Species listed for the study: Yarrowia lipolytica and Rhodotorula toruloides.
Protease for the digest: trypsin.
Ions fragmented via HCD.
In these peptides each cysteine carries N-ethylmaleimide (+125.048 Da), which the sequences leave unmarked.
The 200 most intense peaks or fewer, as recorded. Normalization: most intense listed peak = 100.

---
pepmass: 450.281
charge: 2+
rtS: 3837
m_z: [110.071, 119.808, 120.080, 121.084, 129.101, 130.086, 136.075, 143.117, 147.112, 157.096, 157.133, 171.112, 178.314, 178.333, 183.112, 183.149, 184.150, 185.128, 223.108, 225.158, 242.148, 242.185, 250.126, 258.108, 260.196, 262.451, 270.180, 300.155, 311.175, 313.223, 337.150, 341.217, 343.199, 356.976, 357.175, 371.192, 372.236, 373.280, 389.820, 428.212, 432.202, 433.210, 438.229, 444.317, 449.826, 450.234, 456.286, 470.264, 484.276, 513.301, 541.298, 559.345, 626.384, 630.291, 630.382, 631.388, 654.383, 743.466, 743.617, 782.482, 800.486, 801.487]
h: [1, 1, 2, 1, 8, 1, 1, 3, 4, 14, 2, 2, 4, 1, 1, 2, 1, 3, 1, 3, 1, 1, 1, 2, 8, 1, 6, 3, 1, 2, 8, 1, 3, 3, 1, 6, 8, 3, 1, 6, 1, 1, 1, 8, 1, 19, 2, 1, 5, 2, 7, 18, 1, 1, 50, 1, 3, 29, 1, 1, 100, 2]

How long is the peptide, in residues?
It contains 9 residues.

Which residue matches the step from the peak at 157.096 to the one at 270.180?
The interval measures 113.084 and matches leucine or isoleucine (L/I), residue mass 113.084.

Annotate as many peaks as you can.
a2 at 129.101; y1-NH3 at 130.086; internal GL-CO at 143.117; y1 at 147.112; b2 at 157.096; internal LA-CO at 157.133; internal GL at 171.112; internal LA at 185.128; internal GLA at 242.148; a3 at 242.185; internal ADA at 258.108; y2 at 260.196; b3 at 270.180; internal LAD at 300.155; a4 at 313.223; b4 at 341.217; internal GLAD at 357.175; internal LADA at 371.192; y7++ at 372.236; y3 at 373.280; b5-H2O at 438.229; y4 at 444.317; y5 at 559.345; y6 at 630.382; y6 isotope at 631.388; y7 at 743.466; y8-H2O at 782.482; y8 at 800.486; y8 isotope at 801.487

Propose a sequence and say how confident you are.
VGLADAILK
Assignment confidence: confident

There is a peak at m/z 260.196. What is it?
The ion y2 gives the peak at m/z 260.196; it corresponds to the last 2 residues (LK), charge 1+.

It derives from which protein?
Elongation factor 3 (Rt10032_c08g3424, A0A511KGA9, Rhodotorula toruloides), residues 66 to 74; number of other genes with the same peptide: 2.